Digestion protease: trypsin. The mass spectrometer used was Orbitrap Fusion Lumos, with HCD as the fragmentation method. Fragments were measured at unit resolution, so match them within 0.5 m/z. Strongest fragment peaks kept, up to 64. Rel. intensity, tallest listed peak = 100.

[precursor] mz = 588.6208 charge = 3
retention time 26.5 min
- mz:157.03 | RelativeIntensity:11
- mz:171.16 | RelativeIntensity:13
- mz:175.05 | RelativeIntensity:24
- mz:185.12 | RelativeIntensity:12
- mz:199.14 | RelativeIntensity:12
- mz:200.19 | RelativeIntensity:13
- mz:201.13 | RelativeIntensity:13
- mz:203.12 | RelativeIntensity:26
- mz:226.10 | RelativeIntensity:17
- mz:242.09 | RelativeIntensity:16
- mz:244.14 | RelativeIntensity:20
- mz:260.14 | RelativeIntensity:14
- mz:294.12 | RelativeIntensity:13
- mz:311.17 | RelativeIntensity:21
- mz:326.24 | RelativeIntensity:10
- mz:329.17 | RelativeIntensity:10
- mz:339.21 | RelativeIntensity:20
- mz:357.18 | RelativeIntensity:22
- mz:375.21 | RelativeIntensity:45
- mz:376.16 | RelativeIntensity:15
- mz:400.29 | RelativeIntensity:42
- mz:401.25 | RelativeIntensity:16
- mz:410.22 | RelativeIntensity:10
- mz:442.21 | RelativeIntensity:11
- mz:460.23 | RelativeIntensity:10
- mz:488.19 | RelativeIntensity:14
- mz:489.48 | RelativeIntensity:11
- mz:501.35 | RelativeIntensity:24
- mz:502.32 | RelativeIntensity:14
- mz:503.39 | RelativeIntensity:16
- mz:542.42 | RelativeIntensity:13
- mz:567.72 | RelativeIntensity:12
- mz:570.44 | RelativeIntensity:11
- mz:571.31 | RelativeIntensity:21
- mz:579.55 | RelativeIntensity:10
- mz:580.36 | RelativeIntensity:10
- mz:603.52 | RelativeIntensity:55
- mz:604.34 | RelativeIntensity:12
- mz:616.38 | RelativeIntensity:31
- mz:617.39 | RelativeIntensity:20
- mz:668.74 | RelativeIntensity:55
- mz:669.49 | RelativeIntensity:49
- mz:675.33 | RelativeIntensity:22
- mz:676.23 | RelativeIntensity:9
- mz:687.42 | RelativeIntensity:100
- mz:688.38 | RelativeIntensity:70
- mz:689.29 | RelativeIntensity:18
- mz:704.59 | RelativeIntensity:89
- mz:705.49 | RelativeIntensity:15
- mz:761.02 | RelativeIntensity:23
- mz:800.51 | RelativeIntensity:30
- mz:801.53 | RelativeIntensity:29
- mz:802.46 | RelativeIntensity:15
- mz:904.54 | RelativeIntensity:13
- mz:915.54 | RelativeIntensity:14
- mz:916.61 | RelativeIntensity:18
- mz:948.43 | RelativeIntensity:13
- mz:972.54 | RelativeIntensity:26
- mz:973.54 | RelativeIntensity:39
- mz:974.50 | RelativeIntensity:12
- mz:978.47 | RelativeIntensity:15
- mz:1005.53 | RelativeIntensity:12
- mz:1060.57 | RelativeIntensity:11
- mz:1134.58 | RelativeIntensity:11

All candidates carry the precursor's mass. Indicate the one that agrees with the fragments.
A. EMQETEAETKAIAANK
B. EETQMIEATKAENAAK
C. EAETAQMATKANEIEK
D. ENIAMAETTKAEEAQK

D fits best. b and y ions that find a matching peak: 3 for A, 3 for B, 7 for C and 14 for D.

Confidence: 0.98
Peak assignments: 675.33 (y6), 904.54 (y8), 1005.53 (y9), 503.39 (y9(2+)), 1134.58 (y10), 567.72 (y10(2+)), 603.52 (y11(2+)), 668.74 (y12(2+)), 704.59 (y13(2+)), 761.02 (y14(2+)), 244.14 (b2), 357.18 (b3), 226.10 (b2-H2O), 339.21 (b3-H2O), 410.22 (b4-H2O), 800.51 (b15-H2O(2+)), 329.17 (a3 or y3-NH3), 676.23 (y6+i)